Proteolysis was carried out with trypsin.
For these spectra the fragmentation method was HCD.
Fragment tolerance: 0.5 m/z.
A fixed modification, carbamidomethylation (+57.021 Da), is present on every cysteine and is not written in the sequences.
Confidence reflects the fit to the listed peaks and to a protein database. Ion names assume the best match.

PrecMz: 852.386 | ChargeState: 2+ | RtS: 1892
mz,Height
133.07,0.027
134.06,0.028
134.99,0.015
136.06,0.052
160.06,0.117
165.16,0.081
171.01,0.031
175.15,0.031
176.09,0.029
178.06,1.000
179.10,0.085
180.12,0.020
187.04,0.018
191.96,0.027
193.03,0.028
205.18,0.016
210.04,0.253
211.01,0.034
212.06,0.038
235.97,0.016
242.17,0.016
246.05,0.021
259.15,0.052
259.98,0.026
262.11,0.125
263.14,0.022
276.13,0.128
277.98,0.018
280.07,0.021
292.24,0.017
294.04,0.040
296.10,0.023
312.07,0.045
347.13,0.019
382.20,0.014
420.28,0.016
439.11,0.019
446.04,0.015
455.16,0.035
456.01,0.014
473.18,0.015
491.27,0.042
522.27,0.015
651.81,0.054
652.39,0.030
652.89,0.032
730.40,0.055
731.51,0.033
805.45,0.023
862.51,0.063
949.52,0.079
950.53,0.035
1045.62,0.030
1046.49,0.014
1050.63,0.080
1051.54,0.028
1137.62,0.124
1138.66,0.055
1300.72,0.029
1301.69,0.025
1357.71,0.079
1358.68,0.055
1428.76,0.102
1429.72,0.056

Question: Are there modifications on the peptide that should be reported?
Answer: No, none to report.

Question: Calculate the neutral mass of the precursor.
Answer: Using (m/z − 1.00728) × 2, the mass is 1702.757 Da.

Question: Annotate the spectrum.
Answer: {"175.15": "y1+", "262.11": "y2+", "420.28": "y4+", "491.27": "y5+", "805.45": "y8+", "862.51": "y9+", "949.52": "y10+", "1050.63": "y11+", "1137.62": "y12+", "1300.72": "y13+", "1357.71": "y14+", "1428.76": "y15+", "276.13": "b2+", "259.15": "b2-NH3+", "136.06": "imm(Y)", "950.53": "y10+ isotope", "1051.54": "y11+ isotope", "1138.66": "y12+ isotope", "1301.69": "y13+ isotope", "1358.68": "y14+ isotope", "1429.72": "y15+ isotope"}

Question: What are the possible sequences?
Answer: FQAGYSTSGANEAGTSR
Certainty: 99%

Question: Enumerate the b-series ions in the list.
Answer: b2.